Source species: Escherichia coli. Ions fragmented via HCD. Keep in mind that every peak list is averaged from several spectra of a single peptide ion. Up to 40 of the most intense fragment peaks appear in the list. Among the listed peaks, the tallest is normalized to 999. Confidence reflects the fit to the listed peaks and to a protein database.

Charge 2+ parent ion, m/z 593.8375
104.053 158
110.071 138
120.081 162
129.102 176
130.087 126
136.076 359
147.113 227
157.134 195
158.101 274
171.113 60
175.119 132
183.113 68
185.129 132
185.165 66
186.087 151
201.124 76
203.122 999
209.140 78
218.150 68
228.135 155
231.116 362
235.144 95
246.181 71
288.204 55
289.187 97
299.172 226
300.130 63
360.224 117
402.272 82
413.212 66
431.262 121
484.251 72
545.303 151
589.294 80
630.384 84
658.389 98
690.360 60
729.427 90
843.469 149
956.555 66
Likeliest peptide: LADSGLN[Deamidated]IIAAK - 99%
Chemical formula: C52H91N13O18
Bonds covered: 6 of 11
Protein: Succinate--CoA ligase [ADP-forming] subunit beta (sucC, P0A836)
Protein's organism: Escherichia coli
Identified fragments: 147.113 y(1)+ | 218.150 y(2)+ | 289.187 y(3)+ | 402.272 y(4)+ | 630.384 y(6)+ | 185.129 b(2)+ | 129.102 y(1)-H2O+ | 130.087 y(1)-NH3+ | 201.124 y(2)-NH3+ | 157.134 a(2)+
Probable second peptide in the scan: MVINALNANVK, 2+, precursor 593.83. Ions: 231.116 b(2)+ | 246.181 y(2)+ | 360.224 y(3)+ | 431.262 y(4)+ | 545.303 y(5)+ | 658.389 y(6)+ | 729.427 y(7)+ | 843.469 y(8)+ | 956.555 y(9)+